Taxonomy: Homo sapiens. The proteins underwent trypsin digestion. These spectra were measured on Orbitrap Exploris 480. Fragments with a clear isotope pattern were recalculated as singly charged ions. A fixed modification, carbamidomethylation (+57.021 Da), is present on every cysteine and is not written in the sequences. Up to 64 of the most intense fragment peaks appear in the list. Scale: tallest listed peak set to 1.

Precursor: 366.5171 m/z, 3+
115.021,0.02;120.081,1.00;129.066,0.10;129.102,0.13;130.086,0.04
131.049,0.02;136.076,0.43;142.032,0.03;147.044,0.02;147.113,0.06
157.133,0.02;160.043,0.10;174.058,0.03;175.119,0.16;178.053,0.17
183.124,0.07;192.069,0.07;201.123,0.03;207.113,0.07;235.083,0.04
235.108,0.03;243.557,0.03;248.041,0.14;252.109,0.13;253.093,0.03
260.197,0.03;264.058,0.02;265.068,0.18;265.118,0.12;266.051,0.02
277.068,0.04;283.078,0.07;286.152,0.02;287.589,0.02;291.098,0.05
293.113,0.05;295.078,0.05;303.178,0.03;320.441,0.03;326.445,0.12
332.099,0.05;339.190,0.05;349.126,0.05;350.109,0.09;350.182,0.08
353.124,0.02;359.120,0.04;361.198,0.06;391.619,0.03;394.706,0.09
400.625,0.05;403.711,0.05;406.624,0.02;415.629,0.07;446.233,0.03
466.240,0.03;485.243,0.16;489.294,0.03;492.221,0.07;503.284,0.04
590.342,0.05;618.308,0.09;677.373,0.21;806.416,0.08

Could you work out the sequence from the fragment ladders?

Since the precursor at m/z 366.5171 has charge 3+, its neutral mass is 1096.529 Da.

Take water plus a proton (19.018) as the start and read the y series from the C-terminus:
y1 175.119: +156.101 = R
y2 361.198: +186.079 = W
y3 489.294: +128.096 = K
y4 590.342: +101.048 = T
y5 677.373: +87.031 = S
y6 806.416: +129.043 = E
Intact peptide (MH+) less the final y ion: 291.12 = possibly Q + Y (order not shown)

These singly charged ions give only part of the sequence: [291.12 Da]ESTKWR.

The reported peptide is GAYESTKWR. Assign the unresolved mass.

291.12 = GAY (calculated 291.122)
The peptide's calculated mass is 1096.530 Da.

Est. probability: 99%
Peak labels:
175.119	y1
361.198	y2
489.294	y3
590.342	y4
677.373	y5
339.190	y5 2+
806.416	y6
403.711	y6 2+
485.243	y7 2+
129.066	b2
394.706	y6-H2O 2+
136.076	imm(Y)